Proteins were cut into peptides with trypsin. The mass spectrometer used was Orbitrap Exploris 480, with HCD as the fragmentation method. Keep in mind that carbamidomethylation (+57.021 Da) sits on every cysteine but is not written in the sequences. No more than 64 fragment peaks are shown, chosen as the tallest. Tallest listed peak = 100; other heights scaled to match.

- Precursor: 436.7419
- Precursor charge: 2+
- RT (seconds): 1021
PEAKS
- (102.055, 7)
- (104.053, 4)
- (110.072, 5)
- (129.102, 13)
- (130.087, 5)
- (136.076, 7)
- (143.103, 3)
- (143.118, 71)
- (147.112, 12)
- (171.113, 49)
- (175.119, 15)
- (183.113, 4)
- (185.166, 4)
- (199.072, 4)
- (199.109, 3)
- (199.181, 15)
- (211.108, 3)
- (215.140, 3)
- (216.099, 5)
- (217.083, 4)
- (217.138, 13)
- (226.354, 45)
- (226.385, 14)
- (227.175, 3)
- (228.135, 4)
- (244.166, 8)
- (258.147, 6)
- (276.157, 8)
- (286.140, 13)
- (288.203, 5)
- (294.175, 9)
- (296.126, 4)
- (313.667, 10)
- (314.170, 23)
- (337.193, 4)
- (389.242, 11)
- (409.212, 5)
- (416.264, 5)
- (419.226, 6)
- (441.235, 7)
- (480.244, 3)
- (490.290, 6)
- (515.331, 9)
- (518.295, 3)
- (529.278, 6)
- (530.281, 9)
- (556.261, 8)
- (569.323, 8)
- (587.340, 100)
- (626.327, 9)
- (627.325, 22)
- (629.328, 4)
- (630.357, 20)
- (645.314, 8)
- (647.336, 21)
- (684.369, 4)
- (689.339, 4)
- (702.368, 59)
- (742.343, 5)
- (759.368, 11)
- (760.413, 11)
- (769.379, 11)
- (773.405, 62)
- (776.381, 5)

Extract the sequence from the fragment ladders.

Neutral precursor mass: 871.469 Da, from m/z 436.7419 at charge 2+.

y ions: C-terminus first, starting mass water plus a proton (19.018):
y1 147.112: +128.094 = K
y2 276.157: +129.045 = E
y3 389.242: +113.085 = L/I
y4 490.290: +101.048 = T
y5 587.340: +97.050 = P
y6 702.368: +115.028 = D
y7 773.405: +71.037 = A
Spacing between the final y ion and MH+: 99.07 = V

Start at 1.007 (a proton) and follow the b series from the N-terminus:
b2 171.113: +170.106 = possibly A + V, or G + L/I (order not shown)
b3 286.140: +115.027 = D

Match = VADPTLEK, mass (calc.) = 871.465 Da. Telling L from I takes more than these masses.

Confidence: 99%
Fragment ions:
102.055,immonium E
129.102,y(1)-H2O+
130.087,y(1)-NH3+
143.118,a(2)+
147.112,y(1)+
171.113,b(2)+
199.109,int(PT)
215.140,int(TL)
258.147,a(3)+
276.157,y(2)+
286.140,b(3)+
294.175,y(5)++
389.242,y(3)+
441.235,int(PTLE)
490.290,y(4)+
569.323,y(5)-H2O+
587.340,y(5)+
702.368,y(6)+
773.405,y(7)+